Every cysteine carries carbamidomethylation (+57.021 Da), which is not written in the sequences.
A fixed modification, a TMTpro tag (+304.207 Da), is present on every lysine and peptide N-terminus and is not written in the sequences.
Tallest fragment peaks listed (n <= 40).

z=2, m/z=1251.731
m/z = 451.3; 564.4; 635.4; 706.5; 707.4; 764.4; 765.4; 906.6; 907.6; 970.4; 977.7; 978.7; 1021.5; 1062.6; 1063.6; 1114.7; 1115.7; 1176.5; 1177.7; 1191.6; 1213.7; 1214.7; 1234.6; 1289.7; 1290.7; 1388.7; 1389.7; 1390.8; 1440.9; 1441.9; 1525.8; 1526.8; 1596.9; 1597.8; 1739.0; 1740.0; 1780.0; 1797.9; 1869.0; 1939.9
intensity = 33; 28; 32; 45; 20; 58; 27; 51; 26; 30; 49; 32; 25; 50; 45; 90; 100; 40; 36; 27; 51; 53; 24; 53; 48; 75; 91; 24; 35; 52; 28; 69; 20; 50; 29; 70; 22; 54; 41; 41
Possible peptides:
1. SLGSDNAINIVHATVAALK - 99%
Molecular formula: C98[13C]14H190N26[15N]4O33
Explained intensity: 55%
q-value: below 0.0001
Stretches of unproven order: S1-D5, N6-I8, T14-V15
Fragment matches: 451.3 (y1) | 564.4 (y2) | 635.4 (y3) | 706.5 (y4) | 707.4 (y4 isotope) | 764.4 (b5) | 765.4 (b5 isotope) | 906.6 (y6) | 907.6 (y6 isotope) | 977.7 (y7) | 978.7 (y7 isotope) | 1062.6 (b8) | 1114.7 (y8) | 1176.5 (b9) | 1177.7 (b9 isotope) | 1213.7 (y9) | 1289.7 (b10) | 1290.7 (b10 isotope) | 1388.7 (b11) | 1440.9 (y11) | 1525.8 (b12) | 1596.9 (b13) | 1739.0 (y14) | 1780.0 (b15-NH3)

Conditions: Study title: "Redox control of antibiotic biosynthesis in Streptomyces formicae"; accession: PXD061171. Sample from Streptomyces formicae. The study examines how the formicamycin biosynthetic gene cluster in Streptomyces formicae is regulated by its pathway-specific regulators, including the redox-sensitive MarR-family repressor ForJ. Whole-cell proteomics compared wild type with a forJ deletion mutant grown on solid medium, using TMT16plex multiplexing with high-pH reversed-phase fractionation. Sample conditions: material: whole-cell biomass; medium: SFM agar; time: 5 days growth. Proteins were digested with trypsin. Tandem mass spectra were obtained on Orbitrap Eclipse by means of CID fragmentation. Fragment masses are of low resolution, good to about 0.5 m/z.